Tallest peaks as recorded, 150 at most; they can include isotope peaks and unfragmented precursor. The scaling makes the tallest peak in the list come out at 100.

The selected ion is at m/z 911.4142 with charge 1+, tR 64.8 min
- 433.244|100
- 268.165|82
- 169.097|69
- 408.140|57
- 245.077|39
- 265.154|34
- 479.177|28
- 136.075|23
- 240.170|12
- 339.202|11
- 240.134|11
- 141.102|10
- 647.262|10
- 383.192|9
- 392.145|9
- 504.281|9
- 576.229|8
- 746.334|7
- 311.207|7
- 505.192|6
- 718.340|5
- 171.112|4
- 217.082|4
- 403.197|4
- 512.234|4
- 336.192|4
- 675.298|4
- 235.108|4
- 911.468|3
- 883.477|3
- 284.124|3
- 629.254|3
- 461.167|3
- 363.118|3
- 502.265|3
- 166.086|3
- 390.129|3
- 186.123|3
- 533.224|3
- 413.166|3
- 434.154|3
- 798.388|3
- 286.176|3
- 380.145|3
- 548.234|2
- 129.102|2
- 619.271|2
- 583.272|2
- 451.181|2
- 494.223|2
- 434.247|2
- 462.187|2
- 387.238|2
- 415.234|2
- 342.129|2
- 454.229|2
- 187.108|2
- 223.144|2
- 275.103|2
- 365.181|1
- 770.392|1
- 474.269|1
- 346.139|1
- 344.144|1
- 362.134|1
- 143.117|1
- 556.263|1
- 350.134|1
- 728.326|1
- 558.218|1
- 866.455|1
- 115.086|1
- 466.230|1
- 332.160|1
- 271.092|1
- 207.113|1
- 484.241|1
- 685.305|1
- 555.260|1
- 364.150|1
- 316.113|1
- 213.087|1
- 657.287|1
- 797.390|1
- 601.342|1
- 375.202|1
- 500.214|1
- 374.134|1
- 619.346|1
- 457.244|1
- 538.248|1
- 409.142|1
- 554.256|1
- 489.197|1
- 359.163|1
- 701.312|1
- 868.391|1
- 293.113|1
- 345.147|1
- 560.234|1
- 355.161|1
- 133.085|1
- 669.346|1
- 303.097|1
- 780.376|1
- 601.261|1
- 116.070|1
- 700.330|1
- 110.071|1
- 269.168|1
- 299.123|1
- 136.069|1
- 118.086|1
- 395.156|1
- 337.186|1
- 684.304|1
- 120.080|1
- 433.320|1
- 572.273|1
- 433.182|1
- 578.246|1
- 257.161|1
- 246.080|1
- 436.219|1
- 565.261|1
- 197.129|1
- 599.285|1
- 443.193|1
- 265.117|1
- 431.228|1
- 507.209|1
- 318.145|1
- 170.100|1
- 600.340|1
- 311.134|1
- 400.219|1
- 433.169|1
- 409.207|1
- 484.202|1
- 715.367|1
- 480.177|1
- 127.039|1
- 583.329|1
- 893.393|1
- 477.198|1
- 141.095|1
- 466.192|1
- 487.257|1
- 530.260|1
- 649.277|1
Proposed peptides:
- DEYAPAVF (99%)
PTMs: none | Formula: C43H58N8O14 | Monoisotopic mass: 910.4072 Da | Precursor error: -0.4 ppm | Order taken from the database: D1-E2
Identified fragments: {"433.244": "y4", "268.165": "internal-PAV", "169.097": "internal-AP", "408.140": "b3", "245.077": "b2", "265.154": "y2", "479.177": "b4", "136.075": "immonium Y", "339.202": "internal-APAV", "240.134": "internal-APA", "141.102": "internal-AP-CO", "647.262": "b6", "504.281": "y5", "576.229": "b5", "746.334": "b7", "718.340": "a7", "171.112": "internal-AV", "217.082": "a2", "403.197": "internal-YAPA", "336.192": "y3", "235.108": "internal-YA", "629.254": "b6-H2O", "461.167": "b4-H2O", "166.086": "y1", "380.145": "a3", "548.234": "a5", "619.271": "a6", "451.181": "a4", "434.247": "y4 isotope", "415.234": "y4-H2O", "275.103": "internal-EY-H2O", "346.139": "internal-EYA-H2O", "143.117": "internal-AV-CO", "728.326": "b7-H2O", "558.218": "b5-H2O", "332.160": "internal-YAP", "207.113": "internal-YA-CO", "364.150": "internal-EYA", "409.142": "b3 isotope", "293.113": "internal-EY", "269.168": "internal-PAV isotope", "120.080": "immonium F", "246.080": "b2 isotope", "265.117": "internal-EY-CO", "170.100": "internal-AP isotope", "480.177": "b4 isotope"}

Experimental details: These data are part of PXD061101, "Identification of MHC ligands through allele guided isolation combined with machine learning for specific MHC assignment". Sample origin: Homo sapiens. The spectra come from peptides that were not subjected to protease digestion. Which instrument and fragmentation? Q Exactive and HCD.